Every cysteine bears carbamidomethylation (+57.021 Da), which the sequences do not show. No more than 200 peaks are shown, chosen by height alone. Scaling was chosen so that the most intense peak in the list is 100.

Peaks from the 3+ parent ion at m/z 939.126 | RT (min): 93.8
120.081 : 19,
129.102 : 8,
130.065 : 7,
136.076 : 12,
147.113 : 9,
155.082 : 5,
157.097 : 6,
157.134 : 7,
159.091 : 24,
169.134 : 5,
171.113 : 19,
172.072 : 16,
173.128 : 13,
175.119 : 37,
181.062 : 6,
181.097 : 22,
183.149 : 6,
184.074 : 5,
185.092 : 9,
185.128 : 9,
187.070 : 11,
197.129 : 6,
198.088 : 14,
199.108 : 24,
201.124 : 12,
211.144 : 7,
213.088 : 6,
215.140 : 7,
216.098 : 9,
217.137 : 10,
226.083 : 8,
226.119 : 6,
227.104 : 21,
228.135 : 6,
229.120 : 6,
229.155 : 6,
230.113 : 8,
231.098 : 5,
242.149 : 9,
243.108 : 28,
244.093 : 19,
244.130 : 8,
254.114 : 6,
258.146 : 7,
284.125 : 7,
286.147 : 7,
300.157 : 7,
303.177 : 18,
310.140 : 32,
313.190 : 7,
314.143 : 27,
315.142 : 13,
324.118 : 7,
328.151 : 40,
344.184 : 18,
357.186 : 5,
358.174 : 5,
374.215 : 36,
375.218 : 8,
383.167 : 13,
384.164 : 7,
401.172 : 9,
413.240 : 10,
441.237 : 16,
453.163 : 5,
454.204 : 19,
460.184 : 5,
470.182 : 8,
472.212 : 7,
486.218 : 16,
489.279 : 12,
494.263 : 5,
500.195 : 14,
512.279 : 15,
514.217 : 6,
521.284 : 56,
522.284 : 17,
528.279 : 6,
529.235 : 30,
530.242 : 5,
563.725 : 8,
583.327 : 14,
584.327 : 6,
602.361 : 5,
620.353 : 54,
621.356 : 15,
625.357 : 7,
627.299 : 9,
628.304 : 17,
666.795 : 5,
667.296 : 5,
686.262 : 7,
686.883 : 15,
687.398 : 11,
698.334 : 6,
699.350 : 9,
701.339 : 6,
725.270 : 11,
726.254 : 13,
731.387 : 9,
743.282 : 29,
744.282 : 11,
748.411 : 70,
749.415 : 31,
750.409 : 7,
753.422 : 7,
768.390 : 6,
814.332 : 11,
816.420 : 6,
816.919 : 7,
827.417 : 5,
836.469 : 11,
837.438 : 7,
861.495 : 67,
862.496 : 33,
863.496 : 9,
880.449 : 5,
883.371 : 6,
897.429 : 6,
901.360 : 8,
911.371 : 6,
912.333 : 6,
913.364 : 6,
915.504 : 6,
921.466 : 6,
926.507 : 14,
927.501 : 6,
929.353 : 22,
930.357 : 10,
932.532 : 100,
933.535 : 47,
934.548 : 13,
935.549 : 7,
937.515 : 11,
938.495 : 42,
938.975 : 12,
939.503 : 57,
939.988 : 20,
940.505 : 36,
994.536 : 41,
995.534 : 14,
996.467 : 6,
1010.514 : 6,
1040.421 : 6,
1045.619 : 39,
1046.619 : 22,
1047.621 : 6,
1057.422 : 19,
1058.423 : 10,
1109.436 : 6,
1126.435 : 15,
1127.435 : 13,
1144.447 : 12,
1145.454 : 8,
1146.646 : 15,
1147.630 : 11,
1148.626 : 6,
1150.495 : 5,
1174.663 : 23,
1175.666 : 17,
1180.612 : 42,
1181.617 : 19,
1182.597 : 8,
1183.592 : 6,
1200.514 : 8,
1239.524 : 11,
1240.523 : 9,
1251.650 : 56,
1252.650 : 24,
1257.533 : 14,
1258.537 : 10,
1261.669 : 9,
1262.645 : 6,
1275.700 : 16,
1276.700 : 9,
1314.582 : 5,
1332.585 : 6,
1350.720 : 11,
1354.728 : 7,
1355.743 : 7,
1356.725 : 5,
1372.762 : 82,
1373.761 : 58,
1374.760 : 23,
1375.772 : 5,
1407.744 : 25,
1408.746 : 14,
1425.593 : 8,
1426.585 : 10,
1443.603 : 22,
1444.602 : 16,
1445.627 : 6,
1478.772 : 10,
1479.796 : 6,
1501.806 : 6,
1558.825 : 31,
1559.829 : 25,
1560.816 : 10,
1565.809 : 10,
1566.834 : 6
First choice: QDPESGEWQSIGEPTEIALQVFAQR
Probability: 99%
Elemental formula: C123H187N33O43 | Theoretical neutral mass: 2814.3461 Da | From protein: Potassium/sodium eff (cta3, A0ABP0D8A0) | Residues: 451-475 | Observed mass: 2814.356 Da
Fragment assignments:
120.081  F immonium
157.134  internal-IA-CO
159.091  W immonium
171.113  internal-IG
173.128  internal-SI-CO
175.119  y1
181.097  internal-PT-H2O
185.092  internal-DP-CO
185.128  internal-IA
187.070  internal-GE
199.108  internal-PT
201.124  internal-SI
213.088  internal-DP
216.098  a2
226.083  b2-H2O
227.104  internal-PE
228.135  internal-QV
231.098  internal-TE
242.149  internal-LQ
244.093  b2
258.146  internal-SIG
284.125  internal-GEP
286.147  y2-NH3
300.157  internal-IGE
303.177  y2
310.140  internal-EPT-H2O
324.118  b3-NH3
328.151  internal-EPT
344.184  internal-TEI
357.186  y3-NH3
374.215  y3
375.218  y3 13C
441.237  internal-PTEI
453.163  b4-NH3
460.184  internal-SGEW
470.182  b4
500.195  internal-PESGE
521.284  y4
522.284  y4 13C
620.353  y5
621.356  y5 13C
625.357  internal-PTEIAL
686.883  y12++
725.270  b7-H2O
726.254  b7-NH3
731.387  y6-NH3
743.282  b7
744.282  b7 13C
748.411  y6
749.415  y6 13C
836.469  y15++
861.495  y7
862.496  y7 13C
863.496  y7 13C2
912.333  b8-NH3
915.504  y8-NH3
929.353  b8
930.357  b8 13C
932.532  y8
933.535  y8 13C
1045.619  y9
1046.619  y9 13C
1047.621  y9 13C2
1057.422  b9
1058.423  b9 13C
1126.435  b10-H2O
1127.435  b10-H2O 13C
1144.447  b10
1145.454  b10 13C
1174.663  y10
1175.666  y10 13C
1239.524  b11-H2O
1240.523  b11-H2O 13C
1257.533  b11
1258.537  b11 13C
1275.700  y11
1276.700  y11 13C
1372.762  y12
1373.761  y12 13C
1374.760  y12 13C2
1375.772  y12 13C3
1425.593  b13-H2O
1426.585  b13-NH3
1443.603  b13
1444.602  b13 13C
1501.806  y13
1558.825  y14
1559.829  y14 13C
Likely co-fragmented peptide: CPTDLHPMAQLSLAVTALEQTSSFAK/3 at m/z 939.47, with y1 147.113, y7 768.390, y8 897.429, y9 1010.514, y11 1182.597

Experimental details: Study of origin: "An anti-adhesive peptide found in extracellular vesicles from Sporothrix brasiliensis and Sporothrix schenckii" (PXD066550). Species of origin: Sporothrix sp. The protease here was trypsin. The spectra come from Orbitrap Exploris 480, and fragmentation was by HCD.